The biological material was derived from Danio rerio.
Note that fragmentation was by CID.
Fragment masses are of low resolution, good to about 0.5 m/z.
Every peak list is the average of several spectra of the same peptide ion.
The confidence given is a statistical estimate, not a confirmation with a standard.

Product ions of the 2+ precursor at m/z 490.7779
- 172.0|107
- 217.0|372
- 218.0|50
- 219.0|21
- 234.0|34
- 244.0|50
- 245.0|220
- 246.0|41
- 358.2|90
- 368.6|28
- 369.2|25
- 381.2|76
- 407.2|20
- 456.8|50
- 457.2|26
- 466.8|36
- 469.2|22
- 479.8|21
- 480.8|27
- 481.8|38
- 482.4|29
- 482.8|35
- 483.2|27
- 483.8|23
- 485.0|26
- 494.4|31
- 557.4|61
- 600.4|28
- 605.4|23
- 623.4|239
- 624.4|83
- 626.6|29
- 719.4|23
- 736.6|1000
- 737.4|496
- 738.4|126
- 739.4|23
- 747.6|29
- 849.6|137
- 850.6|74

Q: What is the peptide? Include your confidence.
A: MLLELFSK (99%)

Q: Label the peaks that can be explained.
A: y(2)+ (234.0); y(3)+ (381.2); y(4)+ (494.4); y(5)+ (623.4); y(6)+ (736.6); y(7)+ (849.6); b(2)+ (245.0); b(3)+ (358.2); b(5)+ (600.4); b(6)+ (747.6); y(5)-H2O+ (605.4); b(4)-H2O+ (469.2); a(2)+ (217.0); y(5)+ iso1 (624.4); y(6)+ iso1 (737.4); y(7)+ iso1 (850.6)